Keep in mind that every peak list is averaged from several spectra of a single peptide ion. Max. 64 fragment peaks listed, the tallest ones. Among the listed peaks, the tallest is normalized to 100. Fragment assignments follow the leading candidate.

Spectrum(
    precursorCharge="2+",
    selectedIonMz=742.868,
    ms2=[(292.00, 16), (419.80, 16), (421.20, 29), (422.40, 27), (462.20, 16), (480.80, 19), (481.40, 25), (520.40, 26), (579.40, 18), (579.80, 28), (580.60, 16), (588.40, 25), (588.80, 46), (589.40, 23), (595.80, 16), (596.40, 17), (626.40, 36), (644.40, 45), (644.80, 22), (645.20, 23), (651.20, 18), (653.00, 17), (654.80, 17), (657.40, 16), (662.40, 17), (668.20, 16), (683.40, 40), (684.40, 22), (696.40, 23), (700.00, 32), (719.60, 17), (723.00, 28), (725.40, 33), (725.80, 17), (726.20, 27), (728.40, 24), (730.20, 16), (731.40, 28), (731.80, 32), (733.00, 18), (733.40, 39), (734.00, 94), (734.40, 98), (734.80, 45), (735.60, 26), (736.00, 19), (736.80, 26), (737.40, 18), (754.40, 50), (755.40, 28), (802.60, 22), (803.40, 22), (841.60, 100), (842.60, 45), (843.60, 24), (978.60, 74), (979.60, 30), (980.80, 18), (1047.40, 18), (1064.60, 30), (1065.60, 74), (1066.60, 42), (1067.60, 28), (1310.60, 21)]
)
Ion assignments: 421.20 -> y3 +FVR; 520.40 -> y4 +V; 683.40 -> y5 +Y; 754.40 -> y6 +A; 841.60 -> y7 +S; 978.60 -> y8 +H; 1065.60 -> y9 +S; 292.00 -> b3 +SGF; 644.40 -> b6 +QSH; 731.40 -> b7 +S; 802.60 -> b8 +A; 1064.60 -> b10 +YV; 1310.60 -> b12 +FV; 737.40 -> y6-NH3; 626.40 -> b6-H2O; 734.00 -> precursor-H2O 2+; 684.40 -> y5 isotope; 755.40 -> y6 isotope; 842.60 -> y7 isotope; 979.60 -> y8 isotope; 1066.60 -> y9 isotope
First choice: SGFQSHSAYVFVR
Match confidence: confident
Lower-ranked matches: -
Modifications: none
Formula: C68H97N19O19
Theoretical neutral mass: 1483.7208 Da
Bonds covered: 9 of 12

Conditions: Source species: Danio rerio. Which fragmentation method? CID. Fragment tolerance: 0.5 m/z.